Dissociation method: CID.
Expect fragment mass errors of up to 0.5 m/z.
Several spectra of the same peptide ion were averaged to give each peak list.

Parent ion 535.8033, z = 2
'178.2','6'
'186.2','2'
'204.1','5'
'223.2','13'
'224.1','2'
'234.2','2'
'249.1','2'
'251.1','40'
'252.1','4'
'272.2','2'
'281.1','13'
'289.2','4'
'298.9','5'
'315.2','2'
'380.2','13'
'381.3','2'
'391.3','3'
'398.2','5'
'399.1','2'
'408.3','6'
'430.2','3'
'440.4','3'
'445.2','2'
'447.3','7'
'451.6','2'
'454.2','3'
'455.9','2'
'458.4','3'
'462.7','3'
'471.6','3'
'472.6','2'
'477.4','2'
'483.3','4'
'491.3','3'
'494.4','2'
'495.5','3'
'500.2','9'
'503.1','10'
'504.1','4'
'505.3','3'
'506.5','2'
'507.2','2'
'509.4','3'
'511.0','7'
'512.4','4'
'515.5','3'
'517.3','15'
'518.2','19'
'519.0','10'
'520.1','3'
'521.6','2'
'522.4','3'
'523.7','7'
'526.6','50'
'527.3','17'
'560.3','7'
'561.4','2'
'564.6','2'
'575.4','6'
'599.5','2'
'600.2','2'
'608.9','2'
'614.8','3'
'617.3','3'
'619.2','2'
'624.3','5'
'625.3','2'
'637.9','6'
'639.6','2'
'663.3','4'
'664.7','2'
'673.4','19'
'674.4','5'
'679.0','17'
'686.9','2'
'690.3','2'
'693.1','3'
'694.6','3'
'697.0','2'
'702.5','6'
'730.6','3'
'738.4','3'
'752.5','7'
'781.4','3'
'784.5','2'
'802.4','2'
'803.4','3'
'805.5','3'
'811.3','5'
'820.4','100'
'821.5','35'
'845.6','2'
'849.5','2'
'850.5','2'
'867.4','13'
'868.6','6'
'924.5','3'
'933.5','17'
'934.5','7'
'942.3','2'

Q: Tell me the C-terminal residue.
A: Lysine, i.e. K.

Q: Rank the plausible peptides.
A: HLFLLNEGK - firm, 99%

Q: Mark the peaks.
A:
- y7, 820.4
- prec-H2O^2+, 526.6
- b2, 251.1
- y7 M+1, 821.5
- y6, 673.4
- y8, 933.5
- b7, 867.4
- b3-H2O, 380.2
- y5^2+, 281.1
- a2, 223.2
- y5, 560.3
- y8 M+1, 934.5
- b7 M+1, 868.6
- b5, 624.3
- b3, 398.2
- y2, 204.1
- y6 M+1, 674.4
- a4, 483.3
- b6, 738.4
- b8, 924.5
- y4-NH3, 430.2
- y7-NH3, 803.4
- b3-H2O M+1, 381.3
- y5 M+1, 561.4
- b5 M+1, 625.3
- b3 M+1, 399.1

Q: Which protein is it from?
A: Uncharacterized RNA-binding protein C4F6.14 (SPBC4F6.14, O74400), residues 413 to 421.

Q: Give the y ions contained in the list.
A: y2, y5, y6, y7 and y8.

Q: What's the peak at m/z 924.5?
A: That peak, m/z 924.5, is b8: the first 8 residues (HLFLLNEG), charge 1+.